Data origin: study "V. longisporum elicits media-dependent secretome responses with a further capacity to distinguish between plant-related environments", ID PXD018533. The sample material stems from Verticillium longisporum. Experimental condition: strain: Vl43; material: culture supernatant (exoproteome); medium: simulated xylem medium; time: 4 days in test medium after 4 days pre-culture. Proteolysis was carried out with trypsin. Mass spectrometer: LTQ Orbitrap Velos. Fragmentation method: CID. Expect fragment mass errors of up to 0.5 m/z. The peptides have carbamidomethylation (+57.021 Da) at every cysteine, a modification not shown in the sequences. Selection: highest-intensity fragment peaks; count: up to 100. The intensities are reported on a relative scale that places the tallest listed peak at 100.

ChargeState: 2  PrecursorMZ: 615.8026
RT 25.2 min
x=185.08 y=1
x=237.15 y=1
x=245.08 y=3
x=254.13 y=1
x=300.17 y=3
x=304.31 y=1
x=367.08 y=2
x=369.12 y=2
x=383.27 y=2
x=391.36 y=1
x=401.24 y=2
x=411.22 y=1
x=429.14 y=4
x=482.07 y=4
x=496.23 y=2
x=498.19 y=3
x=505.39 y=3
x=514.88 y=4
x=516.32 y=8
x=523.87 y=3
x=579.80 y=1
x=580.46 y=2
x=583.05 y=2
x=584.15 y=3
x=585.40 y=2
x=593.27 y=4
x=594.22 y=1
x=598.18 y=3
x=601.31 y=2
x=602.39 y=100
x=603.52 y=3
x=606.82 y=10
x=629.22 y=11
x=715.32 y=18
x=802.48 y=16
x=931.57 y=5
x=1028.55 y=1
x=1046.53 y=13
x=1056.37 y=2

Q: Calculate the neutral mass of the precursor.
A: In daltons, 1229.591, from (m/z − 1.00728) × 2.

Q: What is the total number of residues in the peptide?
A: 11 residues long.

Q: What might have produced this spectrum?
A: ALDESLPNSER
Confidence in the match: 99%
Could also be: n/a

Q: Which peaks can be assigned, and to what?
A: {"300.17": "b3", "429.14": "b4", "498.19": "b5-H2O", "505.39": "y4", "514.88": "y9-H2O++", "516.32": "b5", "523.87": "y9++", "584.15": "y5-H2O", "602.39": "y5", "603.52": "y5 13C", "606.82": "prec-H2O++", "629.22": "b6", "715.32": "y6", "802.48": "y7", "931.57": "y8", "1046.53": "y9"}

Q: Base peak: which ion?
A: The peak at m/z 602.39 comes from y5, that is, the last 5 residues (PNSER), charge 1+.

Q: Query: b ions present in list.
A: b3, b4, b5 and b6.